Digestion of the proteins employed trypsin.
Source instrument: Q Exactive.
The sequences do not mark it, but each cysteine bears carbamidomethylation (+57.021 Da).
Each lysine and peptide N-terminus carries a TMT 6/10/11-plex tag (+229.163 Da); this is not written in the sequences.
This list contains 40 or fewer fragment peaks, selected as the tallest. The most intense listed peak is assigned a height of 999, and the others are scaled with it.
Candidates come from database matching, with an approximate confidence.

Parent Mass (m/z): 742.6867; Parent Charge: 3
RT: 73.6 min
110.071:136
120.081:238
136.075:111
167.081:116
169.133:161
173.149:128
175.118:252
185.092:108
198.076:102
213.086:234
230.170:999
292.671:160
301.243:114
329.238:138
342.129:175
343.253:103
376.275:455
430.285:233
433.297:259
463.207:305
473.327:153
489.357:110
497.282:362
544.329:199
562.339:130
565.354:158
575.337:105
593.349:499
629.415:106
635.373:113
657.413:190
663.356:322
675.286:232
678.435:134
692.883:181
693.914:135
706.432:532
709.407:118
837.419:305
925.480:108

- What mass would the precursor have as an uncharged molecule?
  2225.038 Da, found by subtracting 1.00728 from the m/z and multiplying the difference by 3.

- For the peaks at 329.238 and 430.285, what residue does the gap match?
  Observed 101.047, residue mass 101.048, matched to threonine (T).

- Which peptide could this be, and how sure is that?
  VTGGLLDRLDDS[Phospho]PDQCR
Confidence in the match: 0.99

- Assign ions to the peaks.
  175.118 [y(1)], 230.170 [whole tag], 301.243 [a(1)], 329.238 [b(1)], 430.285 [b(2)], 463.207 [y(3)], 544.329 [b(4)], 629.415 [a(5)], 635.373 [b(10)^2], 657.413 [b(5)], 675.286 [y(5)], 692.883 [b(11)^2]

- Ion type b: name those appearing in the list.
  b1, b2, b4, b5, b10 and b11.